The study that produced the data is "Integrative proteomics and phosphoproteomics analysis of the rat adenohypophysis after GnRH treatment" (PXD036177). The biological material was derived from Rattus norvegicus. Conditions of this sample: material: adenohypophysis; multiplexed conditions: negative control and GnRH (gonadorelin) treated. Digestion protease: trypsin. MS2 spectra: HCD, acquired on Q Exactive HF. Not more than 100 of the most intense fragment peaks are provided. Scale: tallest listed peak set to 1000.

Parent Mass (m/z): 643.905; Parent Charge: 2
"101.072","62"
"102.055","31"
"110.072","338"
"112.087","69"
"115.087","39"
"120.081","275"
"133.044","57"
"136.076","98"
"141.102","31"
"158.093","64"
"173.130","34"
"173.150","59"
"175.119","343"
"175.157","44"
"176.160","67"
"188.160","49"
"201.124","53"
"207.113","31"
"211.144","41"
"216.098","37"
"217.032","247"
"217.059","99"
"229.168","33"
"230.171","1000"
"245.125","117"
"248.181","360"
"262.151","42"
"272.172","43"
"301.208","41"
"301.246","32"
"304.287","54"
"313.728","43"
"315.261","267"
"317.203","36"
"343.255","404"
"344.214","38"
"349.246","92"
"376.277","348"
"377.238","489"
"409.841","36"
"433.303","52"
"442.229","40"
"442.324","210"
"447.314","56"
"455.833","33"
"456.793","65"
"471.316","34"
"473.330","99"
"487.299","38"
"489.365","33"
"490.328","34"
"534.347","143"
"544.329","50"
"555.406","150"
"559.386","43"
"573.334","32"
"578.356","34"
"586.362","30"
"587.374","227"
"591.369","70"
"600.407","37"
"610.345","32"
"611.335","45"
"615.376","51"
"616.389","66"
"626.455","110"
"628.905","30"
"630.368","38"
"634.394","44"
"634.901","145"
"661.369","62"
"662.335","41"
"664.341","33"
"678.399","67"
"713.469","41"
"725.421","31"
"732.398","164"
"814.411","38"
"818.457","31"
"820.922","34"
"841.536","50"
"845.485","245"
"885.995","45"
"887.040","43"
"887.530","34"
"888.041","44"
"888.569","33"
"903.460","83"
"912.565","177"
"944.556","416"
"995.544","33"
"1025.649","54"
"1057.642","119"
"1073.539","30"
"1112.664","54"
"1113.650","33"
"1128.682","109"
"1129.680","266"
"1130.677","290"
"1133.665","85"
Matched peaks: y1+ +R = 175.12; y2+ +S = 262.15; y6+ = 661.37; y7+ +A = 732.40; y8+ +L = 845.49; y9+ +V = 944.56; b1+ +(+229.16)-I = 343.26; b2+ +V = 442.32; b3+ +L = 555.41; b4+ +A = 626.46; b5+ +S = 713.47; b6+ +Q = 841.54; b7+ +A = 912.57; b8+ +I = 1025.65; y1-NH3+ = 158.09; y2-NH3+ = 245.13; a1+ = 315.26; parent-H2O++ = 634.90; Q immonium = 101.07; R-NH3 immonium = 112.09; cleaved tag = 230.17
Call: (+229.16)-IVLASQAISR, confident
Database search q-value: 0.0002
Precursor neutral mass: 1285.795 Da